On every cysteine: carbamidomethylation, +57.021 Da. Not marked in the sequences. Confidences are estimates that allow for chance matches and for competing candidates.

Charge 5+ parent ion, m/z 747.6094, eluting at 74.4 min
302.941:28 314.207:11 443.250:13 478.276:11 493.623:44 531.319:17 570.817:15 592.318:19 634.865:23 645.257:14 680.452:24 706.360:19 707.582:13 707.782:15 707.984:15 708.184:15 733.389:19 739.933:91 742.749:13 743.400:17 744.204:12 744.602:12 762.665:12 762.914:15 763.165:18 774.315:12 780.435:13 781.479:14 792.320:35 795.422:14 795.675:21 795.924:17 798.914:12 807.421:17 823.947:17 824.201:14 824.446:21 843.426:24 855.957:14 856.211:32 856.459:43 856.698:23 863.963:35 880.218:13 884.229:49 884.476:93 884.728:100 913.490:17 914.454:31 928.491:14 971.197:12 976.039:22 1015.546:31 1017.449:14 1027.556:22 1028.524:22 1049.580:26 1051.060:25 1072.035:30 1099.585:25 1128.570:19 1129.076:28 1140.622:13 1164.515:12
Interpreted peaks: {"b3": 314.21, "b4": 443.25, "y4": 478.28, "y13+++": 493.62, "y14+++": 531.32, "y10++": 570.82, "y5": 592.32, "y11++": 634.87, "y6": 706.36, "y30^5": 707.58, "y30^5 isotope": 707.78, "y30^5 2nd isotope": 707.98, "y30^5 3rd isotope": 708.18, "y13++": 739.93, "y19+++": 742.75, "p-NH3^5": 744.20, "y20+++": 780.44, "y7": 843.43, "y8": 914.45, "y17++": 976.04, "y9": 1027.56, "y18++": 1049.58, "b18++": 1072.04, "b19++": 1128.57, "b19++ isotope": 1129.08, "y10": 1140.62}
Rank 1: SILEIMHKEAQDIKFTEEIPLKILAHNNFVGR
Confidence: 99%
Mods: none; Calculated mass: 3733.0025 Da; Source protein: Insulin-like growth factor 2 mRNA-binding protein 3 (IGF2BP3, O00425); Stretches of unproven order: S1-I2, I5-D12, T16-E18, P20-L21, F29-R32

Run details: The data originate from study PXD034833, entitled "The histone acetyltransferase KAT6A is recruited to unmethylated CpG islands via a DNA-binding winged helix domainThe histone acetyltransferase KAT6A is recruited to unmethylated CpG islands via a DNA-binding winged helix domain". The sample was taken from Homo sapiens. Conditions of this sample: strain: HEK293; material: cells; extract: FLAG immunoprecipitation. The digestion used trypsin. Instrument and fragmentation method: Q Exactive HF, HCD.